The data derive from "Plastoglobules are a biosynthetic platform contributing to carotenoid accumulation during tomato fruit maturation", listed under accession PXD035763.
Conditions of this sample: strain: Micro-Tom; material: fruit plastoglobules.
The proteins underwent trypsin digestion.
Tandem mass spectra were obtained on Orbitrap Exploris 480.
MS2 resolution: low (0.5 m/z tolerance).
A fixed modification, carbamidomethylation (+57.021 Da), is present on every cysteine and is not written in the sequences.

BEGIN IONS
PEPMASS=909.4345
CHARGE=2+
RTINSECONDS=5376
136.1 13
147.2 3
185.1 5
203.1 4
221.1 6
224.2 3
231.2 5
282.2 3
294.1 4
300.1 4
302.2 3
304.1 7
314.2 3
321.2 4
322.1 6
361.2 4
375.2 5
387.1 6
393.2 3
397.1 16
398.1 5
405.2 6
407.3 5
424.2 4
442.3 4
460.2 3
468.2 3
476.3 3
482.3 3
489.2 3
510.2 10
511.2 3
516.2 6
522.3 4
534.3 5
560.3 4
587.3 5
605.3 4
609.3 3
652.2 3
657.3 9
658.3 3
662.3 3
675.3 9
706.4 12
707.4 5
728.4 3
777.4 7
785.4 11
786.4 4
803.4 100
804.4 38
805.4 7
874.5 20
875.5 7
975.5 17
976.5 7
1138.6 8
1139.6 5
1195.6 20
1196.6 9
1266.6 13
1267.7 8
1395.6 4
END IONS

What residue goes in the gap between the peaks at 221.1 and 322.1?
Delta = 101.0; match: threonine (T) (residue mass 101.0).

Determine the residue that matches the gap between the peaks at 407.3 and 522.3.
The separation is 115.0, consistent with aspartate (D) at residue mass 115.0.

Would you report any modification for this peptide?
No, none to report.

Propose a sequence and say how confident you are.
YGTTEAGYTAPPSDLFK
Certainty: 99%

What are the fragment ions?
803.4: y7
804.4: y7 iso1
874.5: y8
1195.6: y11
975.5: y9
1266.6: y12
706.4: y6
785.4: y7-H2O
1196.6: y11 iso1
1138.6: y10
1267.7: y12 iso1
976.5: y9 iso1
875.5: y8 iso1
304.1: b3-H2O
221.1: b2
405.2: b4-H2O
322.1: b3
407.3: y3
707.4: y6 iso1
534.3: b5-H2O
1139.6: y10 iso1
522.3: y4
605.3: b6-H2O
1395.6: y13
203.1: b2-H2O
609.3: y5
662.3: b7-H2O
147.2: y1
652.2: a7

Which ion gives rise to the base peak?
m/z 803.4 represents y7, namely the last 7 residues (PPSDLFK), charge 1+.

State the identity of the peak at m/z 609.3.
Identity of m/z 609.3: y5 - the last 5 residues (SDLFK), charge 1+.

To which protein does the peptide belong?
2-oxoglutarate-dependent dioxygenase DAO (23DOX, A0A6F8PJG0), residues 300 to 316 (shared; other genes: 1).

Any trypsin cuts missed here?
No, none.